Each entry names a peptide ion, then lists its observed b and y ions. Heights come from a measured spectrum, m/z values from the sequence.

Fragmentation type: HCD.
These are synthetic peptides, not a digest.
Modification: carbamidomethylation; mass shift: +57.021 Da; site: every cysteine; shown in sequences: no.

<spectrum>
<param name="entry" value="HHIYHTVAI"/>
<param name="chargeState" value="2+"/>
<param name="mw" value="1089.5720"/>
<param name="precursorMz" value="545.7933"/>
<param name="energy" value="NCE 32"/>
<peakList>
  <pt mz="816.461" intensity="19" ion="y7+"/>
  <pt mz="480.246" intensity="54" ion="b8++"/>
  <pt mz="444.727" intensity="33" ion="b7++"/>
  <pt mz="395.193" intensity="100" ion="b6++"/>
  <pt mz="344.669" intensity="77" ion="b5++"/>
  <pt mz="275.125" intensity="46" ion="b2+"/>
  <pt mz="203.139" intensity="34" ion="y2+"/>
  <pt mz="132.102" intensity="21" ion="y1+"/>
</peakList>
</spectrum>

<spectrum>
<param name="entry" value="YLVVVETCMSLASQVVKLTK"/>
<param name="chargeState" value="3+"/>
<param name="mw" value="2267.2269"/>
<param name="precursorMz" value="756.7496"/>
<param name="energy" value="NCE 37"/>
<peakList>
  <pt mz="1565.839" intensity="6" ion="y14+"/>
  <pt mz="1464.791" intensity="6" ion="y13+"/>
  <pt mz="1304.761" intensity="10" ion="y12+"/>
  <pt mz="1173.720" intensity="21" ion="y11+"/>
  <pt mz="1086.688" intensity="9" ion="y10+"/>
  <pt mz="973.604" intensity="23" ion="y9+"/>
  <pt mz="902.567" intensity="17" ion="y8+"/>
  <pt mz="783.423" intensity="9" ion="y14++"/>
  <pt mz="687.476" intensity="5" ion="y6+"/>
  <pt mz="588.408" intensity="13" ion="y5+"/>
  <pt mz="489.340" intensity="29" ion="y4+"/>
  <pt mz="376.223" intensity="24" ion="b3+"/>
  <pt mz="361.245" intensity="14" ion="y3+"/>
  <pt mz="277.155" intensity="100" ion="b2+"/>
  <pt mz="248.160" intensity="12" ion="y2+"/>
  <pt mz="147.113" intensity="15" ion="y1+"/>
</peakList>
</spectrum>

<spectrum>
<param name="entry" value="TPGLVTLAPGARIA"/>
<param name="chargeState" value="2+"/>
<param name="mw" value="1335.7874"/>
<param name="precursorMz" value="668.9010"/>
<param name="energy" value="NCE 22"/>
<peakList>
  <pt mz="1138.694" intensity="9" ion="y12+"/>
  <pt mz="968.589" intensity="45" ion="y10+"/>
  <pt mz="869.520" intensity="77" ion="y9+"/>
  <pt mz="768.473" intensity="28" ion="y8+"/>
  <pt mz="753.451" intensity="46" ion="b8+"/>
  <pt mz="682.413" intensity="26" ion="b7+"/>
  <pt mz="655.389" intensity="69" ion="y7+"/>
  <pt mz="624.377" intensity="26" ion="b13++"/>
  <pt mz="618.377" intensity="16" ion="y13++"/>
  <pt mz="584.352" intensity="100" ion="y6+"/>
  <pt mz="569.329" intensity="13" ion="b6+"/>
  <pt mz="567.835" intensity="5" ion="b12++"/>
  <pt mz="468.282" intensity="53" ion="b5+"/>
  <pt mz="369.213" intensity="43" ion="b4+"/>
  <pt mz="359.240" intensity="5" ion="y3+"/>
  <pt mz="256.129" intensity="7" ion="b3+"/>
  <pt mz="203.139" intensity="6" ion="y2+"/>
</peakList>
</spectrum>

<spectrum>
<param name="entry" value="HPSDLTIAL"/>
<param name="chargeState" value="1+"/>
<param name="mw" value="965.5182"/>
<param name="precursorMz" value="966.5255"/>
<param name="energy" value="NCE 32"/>
<peakList>
  <pt mz="835.431" intensity="17" ion="b8+"/>
  <pt mz="829.467" intensity="7" ion="y8+"/>
  <pt mz="764.394" intensity="10" ion="b7+"/>
  <pt mz="651.310" intensity="8" ion="b6+"/>
  <pt mz="550.262" intensity="12" ion="b5+"/>
  <pt mz="437.178" intensity="8" ion="b4+"/>
  <pt mz="235.119" intensity="100" ion="b2+"/>
</peakList>
</spectrum>

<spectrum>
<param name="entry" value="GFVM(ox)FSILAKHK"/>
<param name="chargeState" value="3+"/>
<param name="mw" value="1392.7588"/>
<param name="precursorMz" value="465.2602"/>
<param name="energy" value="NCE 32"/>
<peakList>
  <pt mz="943.572" intensity="70" ion="y8+"/>
  <pt mz="796.504" intensity="45" ion="y7+"/>
  <pt mz="709.472" intensity="24" ion="y6+"/>
  <pt mz="596.388" intensity="75" ion="y5+"/>
  <pt mz="595.342" intensity="36" ion="y10++"/>
  <pt mz="545.807" intensity="58" ion="y9++"/>
  <pt mz="483.304" intensity="45" ion="y4+"/>
  <pt mz="472.290" intensity="43" ion="y8++"/>
  <pt mz="398.756" intensity="10" ion="y7++"/>
  <pt mz="304.166" intensity="21" ion="b3+"/>
  <pt mz="298.698" intensity="9" ion="y5++"/>
  <pt mz="284.172" intensity="82" ion="y2+"/>
  <pt mz="205.097" intensity="100" ion="b2+"/>
  <pt mz="147.113" intensity="86" ion="y1+"/>
</peakList>
</spectrum>